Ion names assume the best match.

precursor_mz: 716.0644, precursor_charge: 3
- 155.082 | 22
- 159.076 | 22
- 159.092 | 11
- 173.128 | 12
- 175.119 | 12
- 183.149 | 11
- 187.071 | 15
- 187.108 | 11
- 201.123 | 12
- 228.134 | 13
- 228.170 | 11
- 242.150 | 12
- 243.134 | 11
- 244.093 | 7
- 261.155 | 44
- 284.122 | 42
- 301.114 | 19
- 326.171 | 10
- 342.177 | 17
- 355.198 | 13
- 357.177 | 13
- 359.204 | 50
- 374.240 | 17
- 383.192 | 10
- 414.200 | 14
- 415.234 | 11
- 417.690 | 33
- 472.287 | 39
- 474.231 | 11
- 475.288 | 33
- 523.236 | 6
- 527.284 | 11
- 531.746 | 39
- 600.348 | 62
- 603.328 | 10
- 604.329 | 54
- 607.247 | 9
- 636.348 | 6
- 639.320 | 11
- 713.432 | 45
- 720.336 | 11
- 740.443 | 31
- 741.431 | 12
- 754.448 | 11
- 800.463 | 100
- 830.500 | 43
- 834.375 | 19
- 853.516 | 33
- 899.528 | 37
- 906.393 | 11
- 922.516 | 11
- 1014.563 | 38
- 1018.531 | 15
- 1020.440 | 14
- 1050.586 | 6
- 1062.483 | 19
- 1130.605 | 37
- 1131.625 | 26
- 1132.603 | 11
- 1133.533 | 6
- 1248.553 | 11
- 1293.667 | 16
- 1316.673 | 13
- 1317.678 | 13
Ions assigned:
y3 +GGK: 261.155
y4 +I: 374.240
y5 +T: 475.288
y6 +E: 604.329
y8 +IL: 830.500
y11 +N(deam)GQ: 1130.605
y12 +Y: 1293.667
b2 +VK: 228.170
b8: 853.516
b12: 1316.673
y2-NH3: 187.108
internal IGG: 228.134
internal N(deam)GQ: 301.114
internal LNE: 357.177
internal GLNE: 414.200
b12 isotope: 1317.678
Call: VKVGLNELYN(deam)GQILETIGGK 95%
Mods: deamidation on N10; Formula: C96H160N24O31; Theoretical neutral mass: 2145.1681 Da; Mass error: +1.5 ppm; Share of listed intensity explained: 28%; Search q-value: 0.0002; Source protein: Periostin (POSTN, Q15063); Location: 436-455; Organism: Homo sapiens; Precursor neutral mass: 2145.171 Da; Residues whose order the peaks leave open: V1-K2, V3-L8, N10-Q12, G18-K20

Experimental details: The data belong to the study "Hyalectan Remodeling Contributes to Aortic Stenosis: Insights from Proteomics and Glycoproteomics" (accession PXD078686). Taxon: Homo sapiens. Experimental condition: material: aortic valve leaflet; extract: 4 M guanidine hydrochloride extract (core matrisome), deglycosylated. Digestion: trypsin. MS2 spectra: HCD, acquired on Q Exactive HF.